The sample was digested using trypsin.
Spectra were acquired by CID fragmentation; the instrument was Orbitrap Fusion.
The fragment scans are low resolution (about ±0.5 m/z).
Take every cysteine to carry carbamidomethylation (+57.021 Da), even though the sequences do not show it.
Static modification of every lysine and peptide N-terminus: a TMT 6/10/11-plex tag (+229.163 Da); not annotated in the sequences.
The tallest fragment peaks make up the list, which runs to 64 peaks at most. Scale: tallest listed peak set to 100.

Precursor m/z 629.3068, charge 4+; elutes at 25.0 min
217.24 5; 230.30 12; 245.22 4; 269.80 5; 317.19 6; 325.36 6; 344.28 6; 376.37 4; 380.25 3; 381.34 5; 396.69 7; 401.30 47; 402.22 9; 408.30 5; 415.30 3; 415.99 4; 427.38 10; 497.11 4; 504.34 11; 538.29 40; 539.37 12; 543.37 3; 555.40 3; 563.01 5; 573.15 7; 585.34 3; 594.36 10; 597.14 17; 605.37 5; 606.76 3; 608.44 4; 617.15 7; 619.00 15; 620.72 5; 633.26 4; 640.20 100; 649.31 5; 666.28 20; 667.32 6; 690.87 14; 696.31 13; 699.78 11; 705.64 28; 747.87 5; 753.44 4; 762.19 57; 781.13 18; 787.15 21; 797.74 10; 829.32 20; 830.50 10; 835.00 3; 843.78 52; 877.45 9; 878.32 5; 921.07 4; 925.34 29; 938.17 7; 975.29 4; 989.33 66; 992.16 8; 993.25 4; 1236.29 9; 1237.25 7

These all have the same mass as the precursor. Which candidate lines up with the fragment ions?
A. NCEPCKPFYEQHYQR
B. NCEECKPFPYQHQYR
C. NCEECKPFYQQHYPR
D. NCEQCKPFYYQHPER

Choose D, NCEQCKPFYYQHPER. Count of matched b and y ions: 5 for A, 8 for B, 10 for C and 25 for D.

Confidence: 99%
Peak labels: 269.80 [y4^2] | 344.28 [b1] | 401.30 [y3] | 402.22 [y3 M+1] | 415.30 [y6^2] | 504.34 [b2] | 538.29 [y4] | 539.37 [y4 M+1] | 605.37 [a3] | 619.00 [y9^2] | 633.26 [b3] | 640.20 [b6^2] | 649.31 [y5-NH3] | 666.28 [y5] | 667.32 [y5 M+1] | 705.64 [b12^3] | 762.19 [b8^2] | 781.13 [b14^3] | 797.74 [y10^2] | 829.32 [y6] | 830.50 [y6 M+1] | 843.78 [b9^2] | 877.45 [y11^2] | 925.34 [b10^2] | 989.33 [b11^2]